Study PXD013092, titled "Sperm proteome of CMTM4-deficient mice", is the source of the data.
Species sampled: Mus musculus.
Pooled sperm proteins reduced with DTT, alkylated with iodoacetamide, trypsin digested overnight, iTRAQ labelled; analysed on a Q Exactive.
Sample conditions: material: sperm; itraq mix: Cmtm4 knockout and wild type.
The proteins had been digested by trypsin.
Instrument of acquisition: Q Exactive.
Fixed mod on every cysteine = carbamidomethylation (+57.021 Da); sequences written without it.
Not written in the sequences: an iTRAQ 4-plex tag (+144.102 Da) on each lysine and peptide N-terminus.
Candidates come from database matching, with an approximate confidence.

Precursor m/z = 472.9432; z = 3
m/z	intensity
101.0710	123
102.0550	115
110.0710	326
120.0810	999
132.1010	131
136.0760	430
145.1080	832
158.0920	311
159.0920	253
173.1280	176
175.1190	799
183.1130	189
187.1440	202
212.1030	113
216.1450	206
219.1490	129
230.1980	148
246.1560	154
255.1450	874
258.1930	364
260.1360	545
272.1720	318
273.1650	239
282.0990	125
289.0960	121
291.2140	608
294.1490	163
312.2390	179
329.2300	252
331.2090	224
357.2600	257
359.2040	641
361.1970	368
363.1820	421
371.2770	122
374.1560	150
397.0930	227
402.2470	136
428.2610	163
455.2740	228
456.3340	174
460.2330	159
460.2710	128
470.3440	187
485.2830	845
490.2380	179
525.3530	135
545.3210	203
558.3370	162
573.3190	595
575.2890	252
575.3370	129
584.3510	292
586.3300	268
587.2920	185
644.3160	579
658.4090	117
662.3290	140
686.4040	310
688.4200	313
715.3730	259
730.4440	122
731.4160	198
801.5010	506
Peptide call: AM(ox)PLIFVGGVPR
Estimated probability: 99%
Lower-ranked matches: none found
Elemental formula: C63[13C]3H109N16[15N]O15S
Calculated mass: 1415.8081 Da
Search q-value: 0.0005
Protein match: Protein-tyrosine sulfotransferase 2 (Tpst2, O88856)
Protein positions: 66-77
Protein's organism: Mus musculus
Order not fixed by the main ion series: G9-V10
Labelled peaks: F immonium = 120.0810, cleaved tag = 145.1080, y1-NH3 = 158.0920, y1 = 175.1190, b1 = 216.1450, y2-NH3 = 255.1450, y2 = 272.1720, b2 = 363.1820, y4 = 428.2610, b3 = 460.2330, y5 = 485.2830, a4 = 545.3210, b4 = 573.3190, y6 = 584.3510, a5 = 658.4090, b5 = 686.4040, y7 = 731.4160